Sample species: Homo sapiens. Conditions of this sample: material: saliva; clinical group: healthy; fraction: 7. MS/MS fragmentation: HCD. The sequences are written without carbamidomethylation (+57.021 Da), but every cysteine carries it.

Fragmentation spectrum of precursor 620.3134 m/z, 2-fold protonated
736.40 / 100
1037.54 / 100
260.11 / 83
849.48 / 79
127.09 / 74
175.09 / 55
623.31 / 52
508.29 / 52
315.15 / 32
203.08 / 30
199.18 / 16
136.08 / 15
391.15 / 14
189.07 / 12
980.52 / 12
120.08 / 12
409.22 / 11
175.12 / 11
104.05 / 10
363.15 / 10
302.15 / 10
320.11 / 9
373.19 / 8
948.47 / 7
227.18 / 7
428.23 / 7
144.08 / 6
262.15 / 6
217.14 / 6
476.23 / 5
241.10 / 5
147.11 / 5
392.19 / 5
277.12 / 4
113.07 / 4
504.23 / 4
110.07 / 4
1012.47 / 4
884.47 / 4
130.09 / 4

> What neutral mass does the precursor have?
First m/z − 1.00728, then × 2: 1238.612 Da.

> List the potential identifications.
AMGMIIDVFSR - 0.99

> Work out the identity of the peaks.
175.12  y1
262.15  y2
409.22  y3
508.29  y4
623.31  y5
736.40  y6
849.48  y7
980.52  y8
1037.54  y9
203.08  b2
260.11  b3
391.15  b4
504.23  b5
392.19  y3-NH3
175.09  a2
363.15  a4
476.23  a5
189.07  internal MG
199.18  internal II-CO
227.18  internal II
302.15  internal GMI
320.11  internal MGM
104.05  Imm-M
120.08  Imm-F

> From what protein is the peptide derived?
Protein S100-P (S100P, P25815), residues 7 to 17.

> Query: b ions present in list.
b2, b3, b4 and b5.

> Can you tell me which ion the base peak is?
The peak at m/z 736.40 is the ion y6, which here means the last 6 residues (IDVFSR), charge 1+.